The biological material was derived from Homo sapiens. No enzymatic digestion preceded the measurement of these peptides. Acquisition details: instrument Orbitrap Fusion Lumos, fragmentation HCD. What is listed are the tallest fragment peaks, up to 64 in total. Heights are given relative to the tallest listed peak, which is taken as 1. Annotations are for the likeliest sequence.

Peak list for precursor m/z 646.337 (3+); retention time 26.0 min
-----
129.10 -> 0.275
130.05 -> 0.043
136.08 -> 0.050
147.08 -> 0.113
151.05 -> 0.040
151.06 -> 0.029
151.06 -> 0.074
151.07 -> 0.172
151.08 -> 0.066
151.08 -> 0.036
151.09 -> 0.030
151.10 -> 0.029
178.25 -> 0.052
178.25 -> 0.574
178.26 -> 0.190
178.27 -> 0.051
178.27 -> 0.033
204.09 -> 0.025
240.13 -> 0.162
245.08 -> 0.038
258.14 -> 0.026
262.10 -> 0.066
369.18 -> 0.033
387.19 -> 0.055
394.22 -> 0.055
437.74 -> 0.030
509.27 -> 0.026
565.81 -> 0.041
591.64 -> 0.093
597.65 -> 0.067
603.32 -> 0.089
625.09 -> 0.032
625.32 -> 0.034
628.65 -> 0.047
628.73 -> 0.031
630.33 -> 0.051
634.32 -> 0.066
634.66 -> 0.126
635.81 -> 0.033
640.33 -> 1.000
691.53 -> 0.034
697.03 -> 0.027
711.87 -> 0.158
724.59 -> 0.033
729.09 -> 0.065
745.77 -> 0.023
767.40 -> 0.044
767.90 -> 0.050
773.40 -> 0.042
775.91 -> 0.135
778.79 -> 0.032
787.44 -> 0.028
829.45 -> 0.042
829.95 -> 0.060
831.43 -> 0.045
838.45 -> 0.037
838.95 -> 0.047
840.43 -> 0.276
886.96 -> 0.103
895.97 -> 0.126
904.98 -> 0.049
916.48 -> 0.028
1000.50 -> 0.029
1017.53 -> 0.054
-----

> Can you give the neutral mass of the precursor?
1935.989 Da [(m/z − 1.00728) × 3].

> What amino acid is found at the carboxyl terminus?
Q, that is, glutamine.

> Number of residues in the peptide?
Its length is 15 residues.

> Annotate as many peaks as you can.
mz,ion
147.08,y1
262.10,y2
787.44,y6
394.22,y6 2+
916.48,y7
1017.53,y8
509.27,y8 2+
565.81,y9 2+
630.33,y10 2+
711.87,y11 2+
775.91,y12 2+
840.43,y13 2+
603.32,y14 3+
258.14,b2
387.19,b3
838.45,b13 2+
895.97,b14 2+
130.05,y1-NH3
245.08,y2-NH3
1000.50,y8-NH3
767.40,y12-NH3 2+
831.43,y13-H2O 2+
240.13,b2-H2O
369.18,b3-H2O
773.40,b12-NH3 2+
829.45,b13-H2O 2+
886.96,b14-H2O 2+
640.33,precursor-H2O 3+
136.08,imm. Y
767.90,y12-NH3 2+ iso1
829.95,b13-H2O 2+ iso1
838.95,b13 2+ iso1

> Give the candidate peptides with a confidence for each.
{"EKEKYEITEQRKIDQ": "firm, 99%"}